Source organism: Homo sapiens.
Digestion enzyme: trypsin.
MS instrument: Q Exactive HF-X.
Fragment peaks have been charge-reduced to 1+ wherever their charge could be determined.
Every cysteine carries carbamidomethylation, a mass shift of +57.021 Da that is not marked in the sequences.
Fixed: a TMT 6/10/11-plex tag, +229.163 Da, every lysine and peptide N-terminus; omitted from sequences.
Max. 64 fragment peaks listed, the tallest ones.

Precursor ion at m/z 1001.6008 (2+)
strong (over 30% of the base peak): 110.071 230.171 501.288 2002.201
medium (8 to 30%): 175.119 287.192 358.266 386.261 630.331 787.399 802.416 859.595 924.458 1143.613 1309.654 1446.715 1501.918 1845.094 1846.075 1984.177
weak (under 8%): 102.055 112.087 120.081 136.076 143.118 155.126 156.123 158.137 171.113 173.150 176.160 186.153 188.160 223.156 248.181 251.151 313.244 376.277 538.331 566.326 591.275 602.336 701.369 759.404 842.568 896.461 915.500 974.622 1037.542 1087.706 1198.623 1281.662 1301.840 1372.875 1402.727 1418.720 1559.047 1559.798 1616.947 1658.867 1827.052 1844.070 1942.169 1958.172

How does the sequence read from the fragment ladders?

With a charge of 2+, the precursor at m/z 1001.6008 amounts to 2001.187 Da as a neutral molecule.

Starting from water plus a proton (19.018), the y series reads from the C-terminus:
y1 175.119: +156.101 = R
y(n) 859.595: +684.476 = a gap that this step does not resolve
y(n) 974.622: +115.027 = D
y(n) 1087.706: +113.084 = L/I
y(n) 1301.840: +214.134 = a gap, perhaps L/I + T
y(n) 1372.875: +71.035 = A
y(n) 1501.918: +129.043 = E
y(n) 1616.947: +115.029 = D
Beyond the last y ion, up to the whole peptide (MH+): 385.25 = a gap, perhaps R, or G + V, after taking off the terminal +229.16

In the b series, reading runs from the N-terminus and begins at a proton (1.007):
b1 287.192: +286.185 = G with the terminal +229.16
b2 386.261: +99.069 = V
b3 501.288: +115.027 = D
b4 630.331: +129.043 = E
b5 701.369: +71.038 = A
b6 802.416: +101.047 = T
b7 915.500: +113.084 = L/I
b9 1143.613: +228.113 = a gap, perhaps D + L/I, or E + V, or M + P

These singly charged ions give only part of the sequence: GVDEATLLD[gap 684.476]R. L = Leu or Ile.

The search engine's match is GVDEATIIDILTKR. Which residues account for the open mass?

ILTK[+229.1629] accounts for the 684.476 gap (calc. 684.474).
The peptide's calculated mass is 2001.188 Da.

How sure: 99%
Peak identities: 102.06 E immonium; 112.09 R-17 immonium; 175.12 y1; 230.17 cleaved tag; 287.19 b1; 358.27 a2; 386.26 b2; 501.29 b3; 602.34 a4; 630.33 b4; 701.37 b5; 802.42 b6; 842.57 y5-17; 859.60 y5; 915.50 b7; 974.62 y6; 1087.71 y7; 1143.61 b9; 1301.84 y9; 1372.88 y10; 1501.92 y11; 1616.95 y12; 2002.20 prec